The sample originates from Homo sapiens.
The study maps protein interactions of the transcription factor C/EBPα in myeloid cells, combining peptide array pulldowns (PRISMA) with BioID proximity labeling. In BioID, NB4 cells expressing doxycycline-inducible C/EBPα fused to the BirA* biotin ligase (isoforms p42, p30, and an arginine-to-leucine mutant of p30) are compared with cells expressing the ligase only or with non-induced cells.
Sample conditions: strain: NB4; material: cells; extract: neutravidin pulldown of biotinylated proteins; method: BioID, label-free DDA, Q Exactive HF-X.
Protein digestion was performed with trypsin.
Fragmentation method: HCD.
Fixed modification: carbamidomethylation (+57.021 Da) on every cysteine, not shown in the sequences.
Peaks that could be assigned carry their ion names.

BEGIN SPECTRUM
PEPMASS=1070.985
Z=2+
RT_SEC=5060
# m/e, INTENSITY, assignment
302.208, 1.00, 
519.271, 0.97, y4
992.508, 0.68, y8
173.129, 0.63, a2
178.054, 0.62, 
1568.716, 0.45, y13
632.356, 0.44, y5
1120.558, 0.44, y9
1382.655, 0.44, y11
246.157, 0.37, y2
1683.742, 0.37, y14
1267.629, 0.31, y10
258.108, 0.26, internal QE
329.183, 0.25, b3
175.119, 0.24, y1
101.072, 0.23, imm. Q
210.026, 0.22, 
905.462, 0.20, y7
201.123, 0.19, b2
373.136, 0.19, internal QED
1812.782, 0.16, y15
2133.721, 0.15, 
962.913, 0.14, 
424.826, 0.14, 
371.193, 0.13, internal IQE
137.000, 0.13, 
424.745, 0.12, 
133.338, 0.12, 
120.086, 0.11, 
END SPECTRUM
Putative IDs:
1. SIQEDGEDFQSCLICIAR | 99%
Calculated monoisotopic mass: 2139.9565 Da
Bonds covered: 13 of 17
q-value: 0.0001
From protein: Nuclear receptor coactivator 1 (NCOA1, Q15788)
Organism: Homo sapiens
Neutral mass: 2139.955 Da
Order not fixed by the main ion series: S1-I2, G6-E7, C12-L13, C15-I16